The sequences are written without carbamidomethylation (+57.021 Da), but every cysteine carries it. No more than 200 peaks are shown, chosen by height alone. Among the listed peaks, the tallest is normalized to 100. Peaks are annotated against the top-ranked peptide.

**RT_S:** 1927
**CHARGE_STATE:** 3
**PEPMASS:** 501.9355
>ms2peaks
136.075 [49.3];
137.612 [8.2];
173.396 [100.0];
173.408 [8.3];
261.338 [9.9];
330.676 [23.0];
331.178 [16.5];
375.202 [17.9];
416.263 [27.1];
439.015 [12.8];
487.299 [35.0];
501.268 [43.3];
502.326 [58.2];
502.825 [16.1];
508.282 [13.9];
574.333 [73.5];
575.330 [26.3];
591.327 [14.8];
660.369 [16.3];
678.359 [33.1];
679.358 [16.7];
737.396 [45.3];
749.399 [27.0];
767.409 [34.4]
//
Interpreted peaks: 416.263 -> y4, 487.299 -> y5 +A, 574.333 -> y6 +S, 737.396 -> y7 +Y, 767.409 -> b8, 591.327 -> b6-H2O, 678.359 -> b7-H2O, 749.399 -> b8-H2O, 375.202 -> b8-H2O++, 136.075 -> immonium Y, 679.358 -> b7-H2O iso1
Peptide: HSVLATSAYSAALGR
ID confidence: 90%
Modified residues: none
Chemical formula: C65H106N20O21
Precursor error: +0.4 ppm
Explained intensity: 51%
Bonds covered: 4 of 14
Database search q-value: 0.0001
From protein: dTDP-4-dehydrorhamnose reductase (rfbD, A0A0D8FYH8)
Position in protein: 255-269
Taxon: Ferrimicrobium acidiphilum
Neutral mass: 1502.785 Da
Order not fixed by the main ion series: H1-A8, A12-R15

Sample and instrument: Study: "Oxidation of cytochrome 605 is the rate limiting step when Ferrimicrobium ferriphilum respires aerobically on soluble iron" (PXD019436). The sample material stems from Ferrimicrobium acidiphilum DSM 19497. Conditions of this sample: run type: fraction series; strain: DSM 19497; material: cells; fraction: basic reverse phase fraction 02. Enzyme used for proteolysis: trypsin. Instrument: Orbitrap Fusion (fragmentation by HCD).